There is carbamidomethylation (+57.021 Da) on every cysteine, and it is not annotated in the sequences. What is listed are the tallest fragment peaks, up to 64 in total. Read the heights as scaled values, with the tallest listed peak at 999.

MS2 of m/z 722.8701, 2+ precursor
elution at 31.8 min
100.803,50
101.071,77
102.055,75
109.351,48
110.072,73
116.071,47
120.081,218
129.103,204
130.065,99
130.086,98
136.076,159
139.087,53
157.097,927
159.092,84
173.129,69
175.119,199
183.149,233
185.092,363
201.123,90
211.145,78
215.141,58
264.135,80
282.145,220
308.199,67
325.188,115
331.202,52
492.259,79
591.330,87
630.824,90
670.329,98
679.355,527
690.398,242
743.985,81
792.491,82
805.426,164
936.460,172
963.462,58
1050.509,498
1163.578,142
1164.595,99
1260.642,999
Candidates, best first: {"SPPINMDVVVMSR": "99%"}
Mass error: +2.9 ppm | Intensity explained: 73% | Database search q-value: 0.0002 | Taxon: Toxoplasma gondii | Observed mass: 1443.726 Da | Residues whose order the peaks leave open: V10-S12
Fragment annotation:
* 1260.642 = y11
* 157.097 = a2
* 679.355 = y12²⁺
* 1050.509 = y9
* 185.092 = b2
* 690.398 = y6
* 183.149 = PI-CO internal
* 282.145 = b3
* 175.119 = y1
* 936.460 = y8
* 805.426 = y7
* 1163.578 = y10
* 325.188 = PIN internal
* 630.824 = y11²⁺
* 591.330 = y5
* 264.135 = b3-H2O
* 492.259 = y4
* 211.145 = PI internal
* 308.199 = PPI internal

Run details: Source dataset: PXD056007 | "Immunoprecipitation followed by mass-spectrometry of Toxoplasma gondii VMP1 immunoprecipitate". The sample originates from Toxoplasma gondii RH. The study identifies interaction partners of the Toxoplasma gondii protein VMP1. Anti-HA immunoprecipitates from parasites expressing auxin-degradable, HA-tagged VMP1 (not treated with auxin) were compared with immunoprecipitates from the untagged parental line, in three experiments each. Sample conditions: strain: RH TIR1; material: tachyzoites grown in human foreskin fibroblasts; genotype: parental (RHTIR1); treatment: no auxin (IAA); time: 48 h post-infection; extract: anti-HA immunoprecipitate. The sample was digested using trypsin. How were the spectra acquired? On Q Exactive HF, using HCD.